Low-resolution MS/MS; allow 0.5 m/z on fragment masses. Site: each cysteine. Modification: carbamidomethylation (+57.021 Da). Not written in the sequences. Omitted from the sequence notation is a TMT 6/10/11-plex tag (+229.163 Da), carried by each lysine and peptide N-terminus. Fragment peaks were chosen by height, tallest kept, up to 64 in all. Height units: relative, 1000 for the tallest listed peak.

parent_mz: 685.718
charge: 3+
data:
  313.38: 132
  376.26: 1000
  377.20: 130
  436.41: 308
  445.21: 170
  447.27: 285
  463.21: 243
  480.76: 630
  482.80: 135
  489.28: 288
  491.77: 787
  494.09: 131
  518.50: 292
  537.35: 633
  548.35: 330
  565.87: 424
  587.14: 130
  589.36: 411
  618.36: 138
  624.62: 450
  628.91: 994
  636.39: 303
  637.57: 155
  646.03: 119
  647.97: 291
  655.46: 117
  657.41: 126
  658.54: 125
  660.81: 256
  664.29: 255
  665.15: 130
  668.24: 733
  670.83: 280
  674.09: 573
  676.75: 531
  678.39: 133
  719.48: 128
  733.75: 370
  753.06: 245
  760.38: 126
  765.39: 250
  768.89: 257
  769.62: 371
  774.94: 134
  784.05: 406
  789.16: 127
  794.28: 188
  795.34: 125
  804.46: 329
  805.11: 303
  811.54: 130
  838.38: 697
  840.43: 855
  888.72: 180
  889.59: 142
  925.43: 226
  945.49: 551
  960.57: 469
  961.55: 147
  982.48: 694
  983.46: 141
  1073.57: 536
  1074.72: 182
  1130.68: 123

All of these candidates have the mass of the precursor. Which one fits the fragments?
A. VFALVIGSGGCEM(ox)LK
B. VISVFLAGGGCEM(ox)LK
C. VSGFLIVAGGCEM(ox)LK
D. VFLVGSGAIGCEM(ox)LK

D

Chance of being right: 0.99
Peak assignments: 376.26 is y1; 377.20 is y1 M+1; 436.41 is b7-H2O++; 445.21 is b7++; 463.21 is y5++; 480.76 is b8++; 489.28 is y2; 491.77 is y6++; 537.35 is b9++; 548.35 is y7++; 565.87 is b10++; 589.36 is b3; 618.36 is y3-H2O; 636.39 is y3; 637.57 is y3 M+1; 646.03 is b11++; 733.75 is y12++; 765.39 is y4; 774.94 is b13-H2O++; 784.05 is b13++; 840.43 is b14++; 925.43 is y5; 960.57 is b8; 961.55 is b8 M+1; 982.48 is y6; 983.46 is y6 M+1; 1073.57 is b9; 1074.72 is b9 M+1; 1130.68 is b10